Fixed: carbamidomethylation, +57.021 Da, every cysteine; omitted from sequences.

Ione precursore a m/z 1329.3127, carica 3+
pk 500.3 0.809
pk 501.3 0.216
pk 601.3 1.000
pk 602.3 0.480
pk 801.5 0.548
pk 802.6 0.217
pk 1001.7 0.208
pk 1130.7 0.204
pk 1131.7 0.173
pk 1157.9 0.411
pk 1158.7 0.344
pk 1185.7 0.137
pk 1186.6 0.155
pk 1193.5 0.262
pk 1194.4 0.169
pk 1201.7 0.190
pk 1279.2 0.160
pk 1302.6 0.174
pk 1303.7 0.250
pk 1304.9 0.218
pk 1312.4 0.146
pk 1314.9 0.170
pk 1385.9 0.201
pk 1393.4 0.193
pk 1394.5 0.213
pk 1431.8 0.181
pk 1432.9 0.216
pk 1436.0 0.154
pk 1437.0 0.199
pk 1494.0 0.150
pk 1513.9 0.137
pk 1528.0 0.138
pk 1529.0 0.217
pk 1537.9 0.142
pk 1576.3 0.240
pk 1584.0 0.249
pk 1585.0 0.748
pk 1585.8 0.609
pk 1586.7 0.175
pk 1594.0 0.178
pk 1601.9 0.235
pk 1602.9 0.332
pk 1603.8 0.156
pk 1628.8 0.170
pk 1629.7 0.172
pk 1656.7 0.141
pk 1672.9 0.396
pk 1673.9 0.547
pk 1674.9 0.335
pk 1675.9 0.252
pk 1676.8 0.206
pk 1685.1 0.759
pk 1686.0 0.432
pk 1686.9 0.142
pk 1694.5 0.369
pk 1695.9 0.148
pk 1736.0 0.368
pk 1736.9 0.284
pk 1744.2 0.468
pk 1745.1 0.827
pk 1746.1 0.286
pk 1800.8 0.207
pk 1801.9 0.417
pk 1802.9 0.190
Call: LAAGTIEEMEAWEGLAGAGDALANMAQLAESISLTPQQK (prob. 90%)
Elemental formula: C171H277N45O60S2
Theoretical neutral mass: 3984.9449 Da
Explained intensity: 38%
Backbone bonds with an ion: 14 of 38
Source protein: Uncharacterized protein (CHLRE_07g322800v5, A0A2K3DJ58)
Position in protein: 116-154
Taxon: Chlamydomonas reinhardtii
Observed mass: 3984.916 Da
Residues the ladder does not order: L1-A11, G14-L15, G17-A18, G19-M25, A26-Q27, S31-I32, S33-L34, P36-K39
Peak identities:
pk 500.3 0.809 y4
pk 501.3 0.216 y4 M+1
pk 601.3 1.000 y5
pk 602.3 0.480 y5 M+1
pk 801.5 0.548 y7
pk 802.6 0.217 y7 M+1
pk 1001.7 0.208 y9
pk 1130.7 0.204 y10
pk 1131.7 0.173 y10 M+1
pk 1157.9 0.411 y23++
pk 1158.7 0.344 unassigned
pk 1185.7 0.137 unassigned
pk 1186.6 0.155 unassigned
pk 1193.5 0.262 y24++
pk 1194.4 0.169 unassigned
pk 1201.7 0.190 y11
pk 1279.2 0.160 unassigned
pk 1302.6 0.174 b12
pk 1303.7 0.250 unassigned
pk 1304.9 0.218 unassigned
pk 1312.4 0.146 unassigned
pk 1314.9 0.170 y12
pk 1385.9 0.201 unassigned
pk 1393.4 0.193 b28++
pk 1394.5 0.213 unassigned
pk 1431.8 0.181 b13
pk 1432.9 0.216 unassigned
pk 1436.0 0.154 y28++
pk 1437.0 0.199 unassigned
pk 1494.0 0.150 unassigned
pk 1513.9 0.137 y14
pk 1528.0 0.138 b31-H2O++
pk 1529.0 0.217 unassigned
pk 1537.9 0.142 unassigned
pk 1576.3 0.240 unassigned
pk 1584.0 0.249 unassigned
pk 1585.0 0.748 unassigned
pk 1585.8 0.609 unassigned
pk 1586.7 0.175 unassigned
pk 1594.0 0.178 unassigned
pk 1601.9 0.235 b15
pk 1602.9 0.332 unassigned
pk 1603.8 0.156 unassigned
pk 1628.8 0.170 unassigned
pk 1629.7 0.172 unassigned
pk 1656.7 0.141 unassigned
pk 1672.9 0.396 b16
pk 1673.9 0.547 unassigned
pk 1674.9 0.335 unassigned
pk 1675.9 0.252 unassigned
pk 1676.8 0.206 unassigned
pk 1685.1 0.759 unassigned
pk 1686.0 0.432 unassigned
pk 1686.9 0.142 unassigned
pk 1694.5 0.369 unassigned
pk 1695.9 0.148 unassigned
pk 1736.0 0.368 unassigned
pk 1736.9 0.284 unassigned
pk 1744.2 0.468 b35++
pk 1745.1 0.827 unassigned
pk 1746.1 0.286 unassigned
pk 1800.8 0.207 b18
pk 1801.9 0.417 unassigned
pk 1802.9 0.190 unassigned

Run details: Derived from Chlamydomonas reinhardtii. Conditions of this sample: run type: fraction series; strain: UTEX 2337 (cell wall-less); material: whole cells; extract: nuclear extract (CelLytic PN kit); method: size exclusion fractionation (BioSep-SEC-s4000), Orbitrap Fusion; fraction: 34. Digested with trypsin. Expect fragment mass errors of up to 0.5 m/z.